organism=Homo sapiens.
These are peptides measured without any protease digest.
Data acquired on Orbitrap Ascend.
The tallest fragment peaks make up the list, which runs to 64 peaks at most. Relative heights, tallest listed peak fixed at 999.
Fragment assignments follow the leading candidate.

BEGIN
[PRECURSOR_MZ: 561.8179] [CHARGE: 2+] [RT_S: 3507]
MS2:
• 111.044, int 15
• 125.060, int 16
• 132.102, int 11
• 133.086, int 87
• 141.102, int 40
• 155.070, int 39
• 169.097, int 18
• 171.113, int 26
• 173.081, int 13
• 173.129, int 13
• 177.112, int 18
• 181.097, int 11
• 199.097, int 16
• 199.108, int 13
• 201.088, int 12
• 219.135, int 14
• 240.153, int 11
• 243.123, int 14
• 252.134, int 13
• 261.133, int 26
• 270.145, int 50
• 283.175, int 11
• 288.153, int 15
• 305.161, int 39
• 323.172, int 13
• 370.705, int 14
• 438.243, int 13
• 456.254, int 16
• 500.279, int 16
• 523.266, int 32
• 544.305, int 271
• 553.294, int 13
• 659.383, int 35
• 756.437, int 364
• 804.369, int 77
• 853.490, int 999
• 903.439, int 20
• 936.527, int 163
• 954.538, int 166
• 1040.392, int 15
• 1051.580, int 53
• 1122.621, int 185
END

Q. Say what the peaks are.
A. y1 +L at 132.102, y2 +S at 219.135, y6 at 659.383, y7 +P at 756.437, y8 +P at 853.490, y9 +T at 954.538, b2 +AP at 169.097, b3 +T at 270.145, y9-H2O at 936.527, b3-H2O at 252.134, a2 at 141.102, p at 1122.621, int(GL) at 171.113, int(PT-H2O) at 181.097, int(PT) at 199.108

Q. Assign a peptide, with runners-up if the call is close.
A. APTPPGLRNSL
Confidence: almost certain

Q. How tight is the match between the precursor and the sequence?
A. The mass error is +1.7 ppm, as the calculated m/z is 561.8169.